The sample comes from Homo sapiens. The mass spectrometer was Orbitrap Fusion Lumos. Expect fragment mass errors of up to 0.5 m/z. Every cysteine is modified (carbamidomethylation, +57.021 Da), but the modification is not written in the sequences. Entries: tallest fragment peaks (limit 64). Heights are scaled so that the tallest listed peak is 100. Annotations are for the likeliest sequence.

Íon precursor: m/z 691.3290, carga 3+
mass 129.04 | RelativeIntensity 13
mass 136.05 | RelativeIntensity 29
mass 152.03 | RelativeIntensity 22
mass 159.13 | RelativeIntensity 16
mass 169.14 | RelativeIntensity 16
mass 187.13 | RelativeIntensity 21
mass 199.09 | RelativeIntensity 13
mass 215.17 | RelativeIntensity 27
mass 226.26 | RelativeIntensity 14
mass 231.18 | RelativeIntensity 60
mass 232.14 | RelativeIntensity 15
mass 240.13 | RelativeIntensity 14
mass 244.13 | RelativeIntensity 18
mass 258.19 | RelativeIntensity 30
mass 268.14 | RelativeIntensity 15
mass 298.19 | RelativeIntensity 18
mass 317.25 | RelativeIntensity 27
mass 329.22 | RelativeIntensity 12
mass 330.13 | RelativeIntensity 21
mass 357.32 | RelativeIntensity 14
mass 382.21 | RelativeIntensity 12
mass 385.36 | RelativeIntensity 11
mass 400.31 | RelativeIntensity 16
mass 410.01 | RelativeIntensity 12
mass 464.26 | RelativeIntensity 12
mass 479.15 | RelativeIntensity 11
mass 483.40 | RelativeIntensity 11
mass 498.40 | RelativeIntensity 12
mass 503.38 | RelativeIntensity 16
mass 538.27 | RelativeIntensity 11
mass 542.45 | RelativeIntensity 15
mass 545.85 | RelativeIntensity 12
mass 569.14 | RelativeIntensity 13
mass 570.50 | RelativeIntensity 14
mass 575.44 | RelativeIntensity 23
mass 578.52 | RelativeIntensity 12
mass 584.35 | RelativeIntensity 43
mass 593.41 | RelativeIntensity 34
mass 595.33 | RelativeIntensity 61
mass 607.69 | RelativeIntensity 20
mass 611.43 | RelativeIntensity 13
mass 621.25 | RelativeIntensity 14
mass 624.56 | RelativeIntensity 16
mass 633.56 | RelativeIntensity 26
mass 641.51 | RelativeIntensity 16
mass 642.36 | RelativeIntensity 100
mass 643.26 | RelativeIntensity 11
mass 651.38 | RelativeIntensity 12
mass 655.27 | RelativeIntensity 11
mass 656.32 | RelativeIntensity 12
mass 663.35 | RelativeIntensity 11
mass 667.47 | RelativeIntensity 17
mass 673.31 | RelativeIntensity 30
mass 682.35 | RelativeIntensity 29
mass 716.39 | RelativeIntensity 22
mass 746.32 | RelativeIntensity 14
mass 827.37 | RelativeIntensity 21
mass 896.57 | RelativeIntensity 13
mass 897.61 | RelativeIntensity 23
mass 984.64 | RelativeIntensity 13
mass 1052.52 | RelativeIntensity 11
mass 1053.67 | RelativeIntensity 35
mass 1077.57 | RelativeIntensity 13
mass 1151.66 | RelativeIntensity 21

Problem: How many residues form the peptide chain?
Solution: Residue count: 21.

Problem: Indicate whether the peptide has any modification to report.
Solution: Yes. To report: phosphorylation on T16.

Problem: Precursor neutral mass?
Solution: 2070.965 Da, from (m/z − 1.00728) × 3.

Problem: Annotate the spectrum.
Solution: y5 at 595.33, b3 at 258.19, y13++ at 716.39, b2 at 159.13, b8 at 641.51, b7 at 570.50, b4 at 357.32, b3-H2O at 240.13, y9 at 1077.57, b11 at 896.57, y4 or b12++ at 498.40

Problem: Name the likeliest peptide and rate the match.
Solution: SAVVAAAAPASVADDT[+79.9663]PPPER
ID confidence: 85%
Close rivals: SAVVAAAAPAS[+79.9663]VADDTPPPER, probability 10%

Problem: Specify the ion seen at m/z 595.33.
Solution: The identity of the m/z 595.33 peak is y5: the last 5 residues (PPPER), charge 1+.

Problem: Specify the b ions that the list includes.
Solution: b2, b3, b4, b7, b8 and b11.

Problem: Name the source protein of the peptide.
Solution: CXXC-type zinc finger protein 5 (CXXC5, Q7LFL8), residues 38 to 58.